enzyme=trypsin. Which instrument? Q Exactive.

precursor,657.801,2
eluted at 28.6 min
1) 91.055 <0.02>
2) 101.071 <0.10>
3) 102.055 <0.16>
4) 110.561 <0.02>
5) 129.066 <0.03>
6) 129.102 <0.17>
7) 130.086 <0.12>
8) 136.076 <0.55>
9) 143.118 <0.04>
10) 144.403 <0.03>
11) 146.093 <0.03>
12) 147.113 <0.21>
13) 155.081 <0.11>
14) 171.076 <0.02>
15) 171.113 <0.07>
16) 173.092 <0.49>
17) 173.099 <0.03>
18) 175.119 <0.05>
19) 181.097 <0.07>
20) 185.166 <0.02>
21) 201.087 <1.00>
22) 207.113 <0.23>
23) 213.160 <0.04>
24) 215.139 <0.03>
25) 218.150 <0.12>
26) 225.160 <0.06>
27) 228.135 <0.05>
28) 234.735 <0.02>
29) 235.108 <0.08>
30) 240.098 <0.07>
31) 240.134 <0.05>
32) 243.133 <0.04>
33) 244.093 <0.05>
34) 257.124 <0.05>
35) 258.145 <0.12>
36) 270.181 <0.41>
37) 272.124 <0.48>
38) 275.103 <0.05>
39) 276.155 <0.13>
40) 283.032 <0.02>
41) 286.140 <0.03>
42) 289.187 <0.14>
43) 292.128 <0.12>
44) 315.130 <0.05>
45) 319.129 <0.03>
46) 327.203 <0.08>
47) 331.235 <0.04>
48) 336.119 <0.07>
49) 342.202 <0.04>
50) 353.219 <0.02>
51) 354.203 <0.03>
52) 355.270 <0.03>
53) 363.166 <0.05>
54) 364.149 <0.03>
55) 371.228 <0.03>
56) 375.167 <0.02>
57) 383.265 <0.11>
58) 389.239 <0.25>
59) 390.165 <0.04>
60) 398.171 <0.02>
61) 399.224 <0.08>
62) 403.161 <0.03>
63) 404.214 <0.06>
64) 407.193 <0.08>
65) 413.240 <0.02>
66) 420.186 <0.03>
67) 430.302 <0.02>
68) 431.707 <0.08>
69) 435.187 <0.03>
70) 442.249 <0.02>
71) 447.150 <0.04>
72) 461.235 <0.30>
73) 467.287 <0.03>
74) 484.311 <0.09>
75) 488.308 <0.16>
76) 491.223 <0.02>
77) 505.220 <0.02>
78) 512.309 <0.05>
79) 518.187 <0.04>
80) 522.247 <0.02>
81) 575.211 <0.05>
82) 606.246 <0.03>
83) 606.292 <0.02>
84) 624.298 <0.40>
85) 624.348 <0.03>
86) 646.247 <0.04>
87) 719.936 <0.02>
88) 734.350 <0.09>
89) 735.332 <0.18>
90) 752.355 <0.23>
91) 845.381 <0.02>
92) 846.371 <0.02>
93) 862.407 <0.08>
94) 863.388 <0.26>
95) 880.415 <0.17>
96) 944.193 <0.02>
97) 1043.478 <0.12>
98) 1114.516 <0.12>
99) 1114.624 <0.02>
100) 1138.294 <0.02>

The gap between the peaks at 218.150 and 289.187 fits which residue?
They sit 71.037 apart, and that matches alanine (A) (residue mass 71.037).

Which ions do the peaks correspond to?
* 147.113 = y1+
* 218.150 = y2+
* 289.187 = y3+
* 404.214 = y4+
* 461.235 = y5+
* 624.298 = y6+
* 752.355 = y7+
* 880.415 = y8+
* 1043.478 = y9+
* 522.247 = y9++
* 1114.516 = y10+
* 201.087 = b2+
* 272.124 = b3+
* 435.187 = b4+
* 129.102 = y1-H2O+
* 130.086 = y1-NH3+
* 606.292 = y6-H2O+
* 734.350 = y7-H2O+
* 735.332 = y7-NH3+
* 862.407 = y8-H2O+
* 863.388 = y8-NH3+
* 431.707 = y8-H2O++
* 173.092 = a2+
* 407.193 = a4+
* 207.113 = AY-CO internal
* 235.108 = AY internal
* 244.093 = GDA internal
* 257.124 = QQ internal
* 292.128 = YQ internal
* 315.130 = GDAA internal
* 336.119 = YGD internal
* 363.166 = AYQ internal
* 364.149 = EAY internal
* 420.186 = YQQ internal
* 491.223 = AYQQ internal
* 101.071 = Imm-Q
* 102.055 = Imm-E
* 136.076 = Imm-Y

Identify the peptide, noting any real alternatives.
AEAYQQYGDAAK
Probability: 99%
Lower-ranked matches: none

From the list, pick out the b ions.
b2, b3 and b4.

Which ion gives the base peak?
m/z 201.087 is due to b2+, that is, the first 2 residues (AE), charge 1+.

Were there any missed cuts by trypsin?
Missed cleavages: none.

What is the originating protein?
Flotillin (FLOT2, A0A671YIX3), residues 380 to 391.